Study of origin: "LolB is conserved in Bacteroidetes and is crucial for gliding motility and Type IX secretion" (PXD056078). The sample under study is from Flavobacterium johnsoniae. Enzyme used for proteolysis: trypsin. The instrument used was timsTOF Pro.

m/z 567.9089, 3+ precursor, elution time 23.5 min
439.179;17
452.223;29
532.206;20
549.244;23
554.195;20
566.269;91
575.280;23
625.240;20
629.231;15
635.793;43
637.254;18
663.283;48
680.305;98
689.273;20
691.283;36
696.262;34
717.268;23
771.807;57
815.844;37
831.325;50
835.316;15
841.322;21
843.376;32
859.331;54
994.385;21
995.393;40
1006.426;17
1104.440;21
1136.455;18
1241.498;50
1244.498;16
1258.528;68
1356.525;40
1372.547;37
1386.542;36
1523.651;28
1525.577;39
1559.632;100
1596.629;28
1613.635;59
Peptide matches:
- AAWDHDYYNNNYR [0.99]
Modified residues: none
Elemental formula: C76H96N22O24
Monoisotopic mass: 1700.6968 Da
Precursor mass error: +4.7 ppm
Matched intensity: 61%
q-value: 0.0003
Peptide ends: one end was not made by the enzyme
Order taken from the database: W3-D4, H5-D6, N11-R13
Peak labels:
y(3): 452.223
y(4)-17: 549.244
y(4): 566.269
y(5)-17: 663.283
y(5): 680.305
b(6): 696.262
y(11)-17(2+): 771.807
y(12)(2+): 815.844
b(7)-18: 841.322
y(6): 843.376
b(7): 859.331
y(7): 1006.426
y(8)-17: 1104.440
b(9): 1136.455
y(9)-17: 1241.498
y(9): 1258.528
y(10)-17: 1356.525
y(11): 1559.632
y(12)-17: 1613.635